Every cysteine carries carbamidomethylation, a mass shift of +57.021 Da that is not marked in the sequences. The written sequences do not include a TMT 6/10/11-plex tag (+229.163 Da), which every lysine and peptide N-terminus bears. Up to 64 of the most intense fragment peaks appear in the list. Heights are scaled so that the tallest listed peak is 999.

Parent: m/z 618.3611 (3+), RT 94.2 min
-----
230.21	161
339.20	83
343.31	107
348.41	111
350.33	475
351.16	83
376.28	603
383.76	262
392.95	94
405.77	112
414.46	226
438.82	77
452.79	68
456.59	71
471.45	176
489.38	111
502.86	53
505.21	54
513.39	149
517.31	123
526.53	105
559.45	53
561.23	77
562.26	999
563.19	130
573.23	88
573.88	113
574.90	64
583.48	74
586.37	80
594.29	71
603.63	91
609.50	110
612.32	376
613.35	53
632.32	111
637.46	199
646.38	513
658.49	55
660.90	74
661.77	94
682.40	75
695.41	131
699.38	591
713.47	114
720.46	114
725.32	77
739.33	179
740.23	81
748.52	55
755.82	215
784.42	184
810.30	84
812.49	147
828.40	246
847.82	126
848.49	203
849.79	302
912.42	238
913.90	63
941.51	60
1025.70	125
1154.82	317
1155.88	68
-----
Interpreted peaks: y1 +K 376.28, y2 +W 562.26, y3 +H 699.38, y3²⁺ 350.33, y4 +E 828.40, y5 +L 941.51, y5²⁺ 471.45, y10²⁺ 720.46, y11²⁺ +A 755.82, b1 +I 343.31, b5 713.47, b6 +A 784.42, b6²⁺ 392.95, b7 +Q 912.42, b7²⁺ 456.59, b8 +L 1025.70, b8²⁺ 513.39, b9 +E 1154.82, b10²⁺ +H 646.38, b11²⁺ +W 739.33, y3-NH3 682.40, b4-H2O 594.29, b5-H2O 695.41, b6-H2O²⁺ 383.76, b10-H2O²⁺ 637.46, y2 iso1 563.19, b9 iso1 1155.88
Top candidate: IAPTTAQLEHWK, probability 99%
Mods: only the fixed ones
Monoisotopic mass: 1852.0613 Da
Precursor mass error: +0.1 ppm
Explained intensity: 62%
Cleavages seen: 9 of 11
Species: Paratrimastix pyriformis

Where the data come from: Species: Paratrimastix pyriformis. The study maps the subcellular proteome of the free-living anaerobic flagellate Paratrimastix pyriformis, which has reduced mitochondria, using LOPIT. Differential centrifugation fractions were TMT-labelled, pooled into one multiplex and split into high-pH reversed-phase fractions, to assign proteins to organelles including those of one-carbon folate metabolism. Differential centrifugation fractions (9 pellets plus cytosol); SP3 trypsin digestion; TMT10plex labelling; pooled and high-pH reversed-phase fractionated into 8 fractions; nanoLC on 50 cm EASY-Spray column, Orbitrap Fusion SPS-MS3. Sample details: material: cells; tmt channels: differential centrifugation subcellular fractions (LOPIT). Enzyme used for proteolysis: trypsin. The peptide ions were fragmented by CID; the mass spectrometer was Orbitrap Fusion. Low-resolution MS/MS; allow 0.5 m/z on fragment masses.